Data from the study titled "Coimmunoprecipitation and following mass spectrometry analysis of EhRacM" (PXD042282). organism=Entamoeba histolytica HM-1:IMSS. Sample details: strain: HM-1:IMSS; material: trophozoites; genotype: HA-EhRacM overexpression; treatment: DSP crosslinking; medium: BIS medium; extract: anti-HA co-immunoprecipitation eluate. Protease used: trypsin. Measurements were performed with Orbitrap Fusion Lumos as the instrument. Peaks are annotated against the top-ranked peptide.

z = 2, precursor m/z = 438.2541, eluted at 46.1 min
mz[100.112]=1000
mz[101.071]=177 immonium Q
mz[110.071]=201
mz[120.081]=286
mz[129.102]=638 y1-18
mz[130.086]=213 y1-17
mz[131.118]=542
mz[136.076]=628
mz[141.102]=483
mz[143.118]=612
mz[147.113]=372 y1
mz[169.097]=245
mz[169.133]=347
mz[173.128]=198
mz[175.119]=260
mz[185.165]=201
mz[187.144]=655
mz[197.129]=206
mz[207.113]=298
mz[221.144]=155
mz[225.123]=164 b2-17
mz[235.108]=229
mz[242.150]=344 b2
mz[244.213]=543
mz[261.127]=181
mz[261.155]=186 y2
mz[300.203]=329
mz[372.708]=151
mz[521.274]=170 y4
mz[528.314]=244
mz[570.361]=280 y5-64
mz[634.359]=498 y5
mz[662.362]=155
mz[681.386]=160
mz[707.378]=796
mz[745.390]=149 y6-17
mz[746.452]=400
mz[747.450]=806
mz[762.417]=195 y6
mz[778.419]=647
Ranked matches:
1) LQIM[Oxidation]LNK 0.99
Chemical formula: C38H70N10O11S
Share of listed intensity explained: 24%
Cleavages seen: 5 of 6
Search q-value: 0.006
Protein's organism: Entamoeba histolytica